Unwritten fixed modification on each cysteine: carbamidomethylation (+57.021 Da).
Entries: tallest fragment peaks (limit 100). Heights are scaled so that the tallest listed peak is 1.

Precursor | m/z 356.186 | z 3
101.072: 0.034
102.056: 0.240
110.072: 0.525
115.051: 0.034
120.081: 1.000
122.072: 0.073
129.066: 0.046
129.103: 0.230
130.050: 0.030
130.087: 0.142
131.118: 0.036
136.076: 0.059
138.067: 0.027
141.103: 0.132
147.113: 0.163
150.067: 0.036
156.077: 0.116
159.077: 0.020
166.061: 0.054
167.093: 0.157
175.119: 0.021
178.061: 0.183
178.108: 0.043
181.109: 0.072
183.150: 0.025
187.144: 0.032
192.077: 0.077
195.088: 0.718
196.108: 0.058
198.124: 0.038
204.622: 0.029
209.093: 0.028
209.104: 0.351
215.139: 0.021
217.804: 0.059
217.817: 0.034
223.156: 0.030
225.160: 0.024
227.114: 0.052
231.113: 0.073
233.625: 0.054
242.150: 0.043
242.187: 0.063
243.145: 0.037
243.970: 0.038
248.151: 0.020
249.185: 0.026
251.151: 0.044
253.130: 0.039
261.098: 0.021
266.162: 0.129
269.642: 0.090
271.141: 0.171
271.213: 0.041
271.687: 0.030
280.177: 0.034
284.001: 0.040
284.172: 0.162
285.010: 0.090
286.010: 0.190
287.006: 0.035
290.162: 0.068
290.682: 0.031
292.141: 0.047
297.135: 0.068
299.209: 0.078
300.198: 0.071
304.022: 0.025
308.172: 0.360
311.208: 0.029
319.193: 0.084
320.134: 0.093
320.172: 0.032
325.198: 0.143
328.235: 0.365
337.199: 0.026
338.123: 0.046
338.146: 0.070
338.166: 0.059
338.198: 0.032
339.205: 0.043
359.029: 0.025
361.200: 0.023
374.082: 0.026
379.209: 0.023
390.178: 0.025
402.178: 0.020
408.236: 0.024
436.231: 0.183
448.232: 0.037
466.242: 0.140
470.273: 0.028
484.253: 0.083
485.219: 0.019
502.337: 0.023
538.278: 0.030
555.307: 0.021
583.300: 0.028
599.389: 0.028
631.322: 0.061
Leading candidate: GHIQFEAHK
Assignment confidence: 0.99
Modified residues: none; Formula: C48H71N15O13; Calculated monoisotopic mass: 1065.5356 Da; Matched intensity: 59%; Backbone bonds with an ion: 7 of 8; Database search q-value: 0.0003; From protein: Histone-lysine N-methyltransferase, H3 lysine-36 specific (NSD1, Q96L73); Residues: 514-522; Taxon: Homo sapiens; Order not fixed by the main ion series: G1-H2
Fragment ions:
120.08 → imm(F)
195.09 → b2
110.07 → imm(H)
308.17 → b3
209.10 → internal AH
102.06 → imm(E)
129.10 → y1-H2O
436.23 → b4
147.11 → y1
284.17 → y2
167.09 → a2
130.09 → y1-NH3
466.24 → y4-H2O
266.16 → y2-H2O
320.13 → internal EAH-H2O
484.25 → y4
181.11 → internal AH-CO
338.15 → internal EAH
290.16 → b3-H2O
631.32 → y5
233.63 → y4-H2O(2+)
251.15 → internal HI
178.11 → y3(2+)
242.15 → internal IQ
101.07 → imm(Q)
280.18 → a3
223.16 → internal HI-CO
583.30 → b5
337.20 → y3-H2O
408.24 → a4
379.21 → internal HIQ
555.31 → a5
485.22 → internal FEAH

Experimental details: Source species: Homo sapiens. Sample details: strain: U2OS; material: cells; treatment: MG132 (proteasome inhibitor); dose: 10 µM; time: 4 h; medium: DMEM with 10% fetal bovine serum; extract: diGly (K-ε-GG) antibody enrichment; fraction: pool P2. Peptides were generated by digestion with trypsin. Data were collected with HCD fragmentation on Q Exactive.